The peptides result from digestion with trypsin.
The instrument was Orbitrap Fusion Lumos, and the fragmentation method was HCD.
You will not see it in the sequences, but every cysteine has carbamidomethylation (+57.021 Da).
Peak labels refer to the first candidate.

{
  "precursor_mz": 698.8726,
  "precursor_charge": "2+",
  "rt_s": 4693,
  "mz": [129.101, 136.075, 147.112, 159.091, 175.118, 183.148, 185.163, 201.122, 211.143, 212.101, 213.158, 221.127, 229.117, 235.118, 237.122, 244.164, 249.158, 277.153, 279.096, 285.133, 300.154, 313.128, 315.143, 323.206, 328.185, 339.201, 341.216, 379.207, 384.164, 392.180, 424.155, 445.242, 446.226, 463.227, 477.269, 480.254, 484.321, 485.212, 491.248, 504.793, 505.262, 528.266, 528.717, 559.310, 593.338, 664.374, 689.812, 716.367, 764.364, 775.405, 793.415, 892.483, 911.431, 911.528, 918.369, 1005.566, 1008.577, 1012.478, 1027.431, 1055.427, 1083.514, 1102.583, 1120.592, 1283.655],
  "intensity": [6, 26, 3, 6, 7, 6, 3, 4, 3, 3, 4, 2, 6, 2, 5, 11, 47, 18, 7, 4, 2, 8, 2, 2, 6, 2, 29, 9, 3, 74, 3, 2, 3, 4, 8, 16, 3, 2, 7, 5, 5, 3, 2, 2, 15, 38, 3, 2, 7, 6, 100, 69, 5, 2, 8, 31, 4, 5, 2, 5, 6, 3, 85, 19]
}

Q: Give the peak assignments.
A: 175.12 = y(1), 379.21 = y(3), 480.25 = y(4), 593.34 = y(5), 664.37 = y(6), 793.42 = y(7), 892.48 = y(8), 1005.57 = y(9), 1120.59 = y(10), 1283.66 = y(11), 277.15 = b(2), 392.18 = b(3), 505.26 = b(4), 463.23 = y(4)-NH3, 775.41 = y(7)-H2O, 1102.58 = y(10)-H2O, 249.16 = a(2), 477.27 = a(4), 185.16 = LV-CO internal, 201.12 = DL-CO internal, 213.16 = LV internal, 229.12 = DL internal, 279.10 = YD internal, 300.15 = VEA internal, 328.19 = DLV internal, 491.25 = YDLV internal, 136.08 = imm(Y)

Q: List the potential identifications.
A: IYDLVEAITGFR, 99%